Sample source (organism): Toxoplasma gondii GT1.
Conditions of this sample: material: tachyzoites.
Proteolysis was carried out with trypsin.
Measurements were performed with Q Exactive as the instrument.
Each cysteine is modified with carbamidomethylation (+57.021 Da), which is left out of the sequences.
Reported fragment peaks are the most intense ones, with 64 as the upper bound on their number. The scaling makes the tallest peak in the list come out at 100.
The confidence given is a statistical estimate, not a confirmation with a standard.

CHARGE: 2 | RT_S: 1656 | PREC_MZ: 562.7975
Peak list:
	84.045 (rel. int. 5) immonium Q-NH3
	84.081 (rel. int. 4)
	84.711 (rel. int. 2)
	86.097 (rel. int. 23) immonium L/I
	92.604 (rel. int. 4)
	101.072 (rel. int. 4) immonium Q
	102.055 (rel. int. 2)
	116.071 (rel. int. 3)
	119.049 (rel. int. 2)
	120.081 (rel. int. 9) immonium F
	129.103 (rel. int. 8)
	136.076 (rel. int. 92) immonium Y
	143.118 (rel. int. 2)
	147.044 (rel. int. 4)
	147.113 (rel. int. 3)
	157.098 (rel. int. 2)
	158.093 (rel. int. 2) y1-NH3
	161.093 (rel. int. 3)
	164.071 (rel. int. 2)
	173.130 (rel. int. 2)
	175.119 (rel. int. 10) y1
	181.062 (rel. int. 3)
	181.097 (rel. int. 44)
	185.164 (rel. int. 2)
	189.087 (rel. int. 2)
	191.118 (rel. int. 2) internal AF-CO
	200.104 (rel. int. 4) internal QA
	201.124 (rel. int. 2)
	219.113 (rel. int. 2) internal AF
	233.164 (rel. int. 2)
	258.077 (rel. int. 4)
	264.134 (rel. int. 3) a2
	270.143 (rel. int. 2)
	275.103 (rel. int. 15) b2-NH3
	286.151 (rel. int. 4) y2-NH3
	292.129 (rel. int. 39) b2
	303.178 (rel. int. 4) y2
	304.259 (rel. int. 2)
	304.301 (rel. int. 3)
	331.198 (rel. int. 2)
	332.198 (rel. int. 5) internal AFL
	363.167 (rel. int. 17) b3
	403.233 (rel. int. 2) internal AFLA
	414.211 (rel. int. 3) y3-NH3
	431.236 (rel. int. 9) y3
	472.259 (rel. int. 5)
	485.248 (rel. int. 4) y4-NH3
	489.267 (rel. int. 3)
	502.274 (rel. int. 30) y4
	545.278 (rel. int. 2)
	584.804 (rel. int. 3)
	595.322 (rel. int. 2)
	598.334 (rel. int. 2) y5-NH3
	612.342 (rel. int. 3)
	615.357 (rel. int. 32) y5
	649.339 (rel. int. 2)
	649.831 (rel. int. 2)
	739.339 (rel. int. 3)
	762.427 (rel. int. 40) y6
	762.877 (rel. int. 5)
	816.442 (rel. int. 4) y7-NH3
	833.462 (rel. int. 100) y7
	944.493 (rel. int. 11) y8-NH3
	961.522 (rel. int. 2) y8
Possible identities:
#1 YQAFLAQQR [near certain, 99%]
PTMs: none
Chemical formula: C51H77N15O14
Precursor error: +2.7 ppm
Intensity explained: 78%
Bonds covered: 8 of 8
Observed mass: 1123.580 Da